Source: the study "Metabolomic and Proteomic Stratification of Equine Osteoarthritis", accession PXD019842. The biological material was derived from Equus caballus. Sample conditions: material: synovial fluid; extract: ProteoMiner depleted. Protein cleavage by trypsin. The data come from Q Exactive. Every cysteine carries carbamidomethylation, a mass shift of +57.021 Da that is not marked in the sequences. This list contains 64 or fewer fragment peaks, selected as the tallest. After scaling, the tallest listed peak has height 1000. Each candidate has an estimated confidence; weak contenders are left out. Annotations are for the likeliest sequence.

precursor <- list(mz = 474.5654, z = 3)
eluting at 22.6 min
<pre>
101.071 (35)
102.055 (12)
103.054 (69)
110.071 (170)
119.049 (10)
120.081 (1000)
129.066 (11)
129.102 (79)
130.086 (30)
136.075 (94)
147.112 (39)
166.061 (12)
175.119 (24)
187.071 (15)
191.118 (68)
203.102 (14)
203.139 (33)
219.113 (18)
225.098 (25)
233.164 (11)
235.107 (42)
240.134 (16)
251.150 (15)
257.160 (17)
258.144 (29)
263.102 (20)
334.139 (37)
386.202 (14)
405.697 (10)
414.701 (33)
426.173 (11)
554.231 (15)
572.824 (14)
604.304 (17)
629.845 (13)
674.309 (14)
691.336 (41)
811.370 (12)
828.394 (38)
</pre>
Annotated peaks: y1 = 147.11 | y5 = 604.30 | y6 = 691.34 | y7 = 828.39 | y7++ = 414.70 | b2 = 219.11 | b3 = 334.14 | y1-H2O = 129.10 | y1-NH3 = 130.09 | y2-H2O = 257.16 | y2-NH3 = 258.14 | y3-NH3 = 386.20 | y6-NH3 = 674.31 | y7-NH3 = 811.37 | y7-H2O++ = 405.70 | a2 = 191.12 | internal AD = 187.07 | internal HS = 225.10 | internal DF-CO = 235.11 | internal IH = 251.15 | internal DF = 263.10 | internal HSSN = 426.17 | immonium Q = 101.07 | immonium H = 110.07 | immonium F = 120.08
Call: FADFIHSSNQQK
Reliability: almost certain, 99%
Modified residues: none
Error: +0.6 ppm
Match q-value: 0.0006
Source protein: Alpha-2-macroglobulin (A2M, F6QAD8)
Protein positions: 629-640
Protein's organism: Equus caballus
Neutral mass: 1420.674 Da